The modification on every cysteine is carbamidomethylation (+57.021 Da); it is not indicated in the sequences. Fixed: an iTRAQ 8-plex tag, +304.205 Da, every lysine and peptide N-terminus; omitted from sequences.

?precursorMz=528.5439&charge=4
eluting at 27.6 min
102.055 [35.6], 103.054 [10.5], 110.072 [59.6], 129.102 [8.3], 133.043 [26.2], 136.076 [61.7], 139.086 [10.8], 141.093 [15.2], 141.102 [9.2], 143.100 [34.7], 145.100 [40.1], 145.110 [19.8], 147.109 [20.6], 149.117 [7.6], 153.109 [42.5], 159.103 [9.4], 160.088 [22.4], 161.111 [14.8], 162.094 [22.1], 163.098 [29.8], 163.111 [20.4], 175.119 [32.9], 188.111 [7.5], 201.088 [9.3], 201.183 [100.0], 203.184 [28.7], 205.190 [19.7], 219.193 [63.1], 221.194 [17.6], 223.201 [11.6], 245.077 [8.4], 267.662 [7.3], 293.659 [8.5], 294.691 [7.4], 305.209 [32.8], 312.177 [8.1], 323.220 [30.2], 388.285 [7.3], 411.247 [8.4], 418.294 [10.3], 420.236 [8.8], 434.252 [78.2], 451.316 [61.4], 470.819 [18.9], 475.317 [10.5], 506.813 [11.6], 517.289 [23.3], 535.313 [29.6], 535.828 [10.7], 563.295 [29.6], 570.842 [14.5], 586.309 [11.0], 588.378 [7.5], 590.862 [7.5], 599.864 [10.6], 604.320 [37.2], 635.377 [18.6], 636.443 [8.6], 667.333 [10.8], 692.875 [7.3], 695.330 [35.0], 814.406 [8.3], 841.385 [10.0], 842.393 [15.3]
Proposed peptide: ETCFAEEGKK
Reliability: 99%
Mods: only the fixed ones
Elemental formula: C71[13C]21H151N22[15N]3O28S
Error: -1.5 ppm
Explained intensity: 27%
Backbone bonds with an ion: 6 of 9
Neutral mass: 2110.146 Da
Residues the ladder does not order: T2-C3, G8-K9
Assigned peaks:
m/z 451.316: y1 +K
m/z 470.819: y3²⁺ +GK
m/z 599.864: y5²⁺ +EE
m/z 635.377: y6²⁺ +A
m/z 434.252: b1 +E
m/z 695.330: b3 +TC
m/z 842.393: b4 +F
m/z 590.862: y5-H2O²⁺
m/z 517.289: b2-H2O
m/z 667.333: a3
m/z 814.406: a4
m/z 102.055: immonium E
m/z 133.043: immonium C(cam)
m/z 305.209: whole tag

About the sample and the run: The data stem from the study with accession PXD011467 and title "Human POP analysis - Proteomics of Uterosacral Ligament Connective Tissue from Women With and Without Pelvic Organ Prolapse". Sample: Homo sapiens. Sample conditions: material: uterosacral ligament connective tissue. Digestion was done with trypsin. Acquisition instrument: Q Exactive.